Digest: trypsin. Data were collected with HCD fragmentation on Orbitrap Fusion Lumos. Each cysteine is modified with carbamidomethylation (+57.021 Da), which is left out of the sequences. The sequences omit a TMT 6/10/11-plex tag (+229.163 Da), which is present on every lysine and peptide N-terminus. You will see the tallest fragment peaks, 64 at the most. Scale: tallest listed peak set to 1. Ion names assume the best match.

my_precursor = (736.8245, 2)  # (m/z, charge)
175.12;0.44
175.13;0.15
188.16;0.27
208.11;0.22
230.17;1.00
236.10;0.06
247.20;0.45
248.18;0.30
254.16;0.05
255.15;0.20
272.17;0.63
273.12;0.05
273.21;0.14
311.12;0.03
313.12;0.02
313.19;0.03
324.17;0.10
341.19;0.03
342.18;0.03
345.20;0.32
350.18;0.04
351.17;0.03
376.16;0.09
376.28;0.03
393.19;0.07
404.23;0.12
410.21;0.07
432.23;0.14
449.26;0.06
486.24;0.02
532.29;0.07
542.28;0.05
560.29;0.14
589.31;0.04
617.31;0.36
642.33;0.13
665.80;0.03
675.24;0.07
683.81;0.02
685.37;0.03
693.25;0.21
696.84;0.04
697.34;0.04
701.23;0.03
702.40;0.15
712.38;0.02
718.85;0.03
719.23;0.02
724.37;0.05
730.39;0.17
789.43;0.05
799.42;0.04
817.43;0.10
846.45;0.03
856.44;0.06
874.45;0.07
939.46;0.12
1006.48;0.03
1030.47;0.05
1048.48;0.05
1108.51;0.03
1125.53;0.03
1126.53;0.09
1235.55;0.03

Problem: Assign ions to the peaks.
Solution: y1 at 175.12, y2 at 272.17, b1 at 345.20, b2 at 432.23, b3 at 560.29, b4 at 617.31, b5 at 730.39, b6 at 817.43, b7 at 874.45, y2-18 at 254.16, y2-17 at 255.15, y3-98 at 341.19, y10-98 at 1030.47, b3-18 at 542.28, b5-18 at 712.38, b6-18 at 799.42, b7-18 at 856.44, a2 at 404.23, a3 at 532.29, a4 at 589.31, a5 at 702.40, a6 at 789.43, a7 at 846.45, SQG internal at 273.12, tag ion at 230.17

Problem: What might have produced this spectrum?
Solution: DSQGLSGCS(+79.97)PR
Certainty: very strong

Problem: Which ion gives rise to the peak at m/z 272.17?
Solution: The peak at m/z 272.17 is assigned to y2, which represents the last 2 residues (PR), charge 1+.

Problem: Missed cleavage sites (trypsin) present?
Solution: No.

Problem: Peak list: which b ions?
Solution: b1, b2, b3, b4, b5, b6 and b7.